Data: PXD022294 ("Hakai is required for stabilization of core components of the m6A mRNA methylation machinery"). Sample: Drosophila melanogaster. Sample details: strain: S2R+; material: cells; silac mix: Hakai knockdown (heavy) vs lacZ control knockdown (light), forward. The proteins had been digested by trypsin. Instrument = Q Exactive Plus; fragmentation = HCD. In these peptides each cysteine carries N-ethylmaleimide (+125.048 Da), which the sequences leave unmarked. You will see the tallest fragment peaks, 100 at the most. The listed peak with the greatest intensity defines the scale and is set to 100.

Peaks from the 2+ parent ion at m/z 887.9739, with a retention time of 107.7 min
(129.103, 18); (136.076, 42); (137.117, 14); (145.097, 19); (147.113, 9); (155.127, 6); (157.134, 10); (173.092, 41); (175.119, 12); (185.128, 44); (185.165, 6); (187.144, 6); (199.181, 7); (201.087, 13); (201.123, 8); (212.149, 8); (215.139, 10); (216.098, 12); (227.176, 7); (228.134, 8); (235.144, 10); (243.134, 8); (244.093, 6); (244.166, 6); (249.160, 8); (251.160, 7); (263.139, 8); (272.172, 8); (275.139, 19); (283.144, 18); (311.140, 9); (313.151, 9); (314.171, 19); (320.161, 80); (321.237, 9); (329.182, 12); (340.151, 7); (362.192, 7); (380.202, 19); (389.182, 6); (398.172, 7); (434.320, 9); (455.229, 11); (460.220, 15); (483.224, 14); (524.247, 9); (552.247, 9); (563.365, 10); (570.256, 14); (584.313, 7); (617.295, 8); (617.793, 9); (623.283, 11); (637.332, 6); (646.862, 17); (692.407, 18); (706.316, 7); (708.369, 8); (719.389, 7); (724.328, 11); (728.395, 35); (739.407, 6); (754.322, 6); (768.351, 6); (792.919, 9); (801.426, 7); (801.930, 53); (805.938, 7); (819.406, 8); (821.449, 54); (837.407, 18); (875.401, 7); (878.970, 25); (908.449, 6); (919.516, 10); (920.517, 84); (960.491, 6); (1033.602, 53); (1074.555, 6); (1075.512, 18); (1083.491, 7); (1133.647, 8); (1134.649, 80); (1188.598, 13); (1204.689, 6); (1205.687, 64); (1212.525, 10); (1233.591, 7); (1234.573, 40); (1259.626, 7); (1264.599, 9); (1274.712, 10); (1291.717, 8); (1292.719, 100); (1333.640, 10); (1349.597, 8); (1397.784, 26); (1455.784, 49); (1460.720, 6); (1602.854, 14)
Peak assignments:
mz,ion
136.076,imm. Y
145.097,a2
173.092,b2
185.128,y1
187.144,TL-CO internal
215.139,TL internal
243.134,EL internal
283.144,FY-CO internal
311.140,FY internal
320.161,b3
321.237,y2
398.172,FYS internal
434.320,y3
455.229,a4
483.224,b4
552.247,b5-H2O
563.365,y4
570.256,b5
623.283,b6-H2O
646.862,y11++
692.407,y5
719.389,y12-H2O++
724.328,b7-H2O
728.395,y12++
792.919,y13-H2O++
801.930,y13++
821.449,y6
837.407,b8-H2O
878.970,prec-H2O++
920.517,y7
1033.602,y8
1134.649,y9
1205.687,y10
1274.712,y11-H2O
1292.719,y11
1455.784,y12
1602.854,y13
First choice: TAFYSATLVEEELK[Label:13C(6)15N(2)]R[Label:13C(6)15N(4)] (confidence 99%)
Formula: C67[13C]12H125N13[15N]6O26 | Mass error: +3.6 ppm | Observed mass: 1773.933 Da | Order not fixed by the main ion series: T1-A2